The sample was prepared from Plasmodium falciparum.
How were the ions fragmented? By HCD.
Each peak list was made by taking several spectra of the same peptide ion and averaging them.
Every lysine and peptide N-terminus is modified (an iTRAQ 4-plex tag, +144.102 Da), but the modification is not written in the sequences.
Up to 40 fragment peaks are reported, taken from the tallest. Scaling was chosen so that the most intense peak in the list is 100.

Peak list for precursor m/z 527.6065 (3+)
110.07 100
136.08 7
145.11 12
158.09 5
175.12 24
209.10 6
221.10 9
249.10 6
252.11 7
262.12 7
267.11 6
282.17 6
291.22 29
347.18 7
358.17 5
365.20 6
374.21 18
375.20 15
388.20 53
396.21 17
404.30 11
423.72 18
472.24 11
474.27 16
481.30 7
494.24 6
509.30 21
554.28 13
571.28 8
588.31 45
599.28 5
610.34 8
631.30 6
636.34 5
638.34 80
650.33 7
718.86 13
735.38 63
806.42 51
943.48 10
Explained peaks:
imm(H): 110.07
tag ion: 145.11
y1-NH3: 158.09
y1: 175.12
internal HA: 209.10
internal EH-H2O: 249.10
internal FN: 262.12
internal EH: 267.11
b1: 282.17
y3-NH3: 358.17
y3: 375.20
b5²⁺: 388.20
b2: 396.21
b6²⁺: 423.72
y8²⁺: 472.24
y4: 474.27
a3: 481.30
internal NLEH: 494.24
b3: 509.30
b8²⁺: 554.28
y5-NH3: 571.28
y5: 588.31
a4: 610.34
b4: 638.34
y11²⁺: 650.33
y6: 735.38
y7: 806.42
y8: 943.48
Peptide candidates:
* HNLEHAFNVAER (very high)
PTMs: only the fixed ones
Chemical formula: C66[13C]3H105N22[15N]O20